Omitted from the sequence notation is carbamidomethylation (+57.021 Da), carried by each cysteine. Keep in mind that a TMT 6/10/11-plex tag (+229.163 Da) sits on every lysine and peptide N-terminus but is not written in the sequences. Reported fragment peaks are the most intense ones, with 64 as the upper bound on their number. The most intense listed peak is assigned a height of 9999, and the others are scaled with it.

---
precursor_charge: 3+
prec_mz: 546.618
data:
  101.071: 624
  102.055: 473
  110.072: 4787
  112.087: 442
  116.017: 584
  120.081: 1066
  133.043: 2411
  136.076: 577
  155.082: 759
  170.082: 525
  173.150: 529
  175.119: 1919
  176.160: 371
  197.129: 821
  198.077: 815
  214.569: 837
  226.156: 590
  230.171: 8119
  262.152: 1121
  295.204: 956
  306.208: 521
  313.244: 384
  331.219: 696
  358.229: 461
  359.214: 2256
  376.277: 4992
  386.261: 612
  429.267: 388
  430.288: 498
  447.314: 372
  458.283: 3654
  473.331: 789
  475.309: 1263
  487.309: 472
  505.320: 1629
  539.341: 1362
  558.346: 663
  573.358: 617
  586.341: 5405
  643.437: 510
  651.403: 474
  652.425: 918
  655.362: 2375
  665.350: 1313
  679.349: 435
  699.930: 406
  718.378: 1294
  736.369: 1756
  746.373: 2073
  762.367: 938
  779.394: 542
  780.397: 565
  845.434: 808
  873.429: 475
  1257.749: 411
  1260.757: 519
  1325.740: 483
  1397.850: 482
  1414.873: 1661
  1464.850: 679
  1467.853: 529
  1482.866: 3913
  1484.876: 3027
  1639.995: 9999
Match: EVQCINCEK (confidence 0.99)
PTMs: only the fixed ones; Chemical formula: C62[13C]8H118N16[15N]2O22S2; Monoisotopic mass: 1636.8319 Da; Matched intensity: 41%; Bond coverage: 8 of 8; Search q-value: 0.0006; Protein match: RING finger and CHY zinc finger domain-containing protein 1 (RCHY1, Q96PM5); Residues: 59-67; Protein's organism: Homo sapiens; Residues whose order the peaks leave open: none
Identified fragments:
101.07  immonium Q
102.06  immonium E
133.04  immonium C(cam)
230.17  cleaved tag
331.22  a1
359.21  b1
376.28  y1
430.29  a2
458.28  b2
487.31  y2-H2O
505.32  y2
558.35  a3
586.34  b3
665.35  y3
718.38  a4
746.37  b4
762.37  y4-NH3
779.39  y4

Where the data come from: Sample from Homo sapiens. Experimental condition: strain: iPSC line with NKX2-1 GFP and SFTPC tdTomato reporters; material: iPSC-derived alveolar epithelial type 2 cells; genotype: doxycycline-inducible KRAS G12D in AAVS1; extract: whole proteome; tmt mix: doxycycline vs vehicle. The proteins were cleaved with trypsin. Measured on Q Exactive HF-X. Fragments with a clear isotope pattern were recalculated as singly charged ions.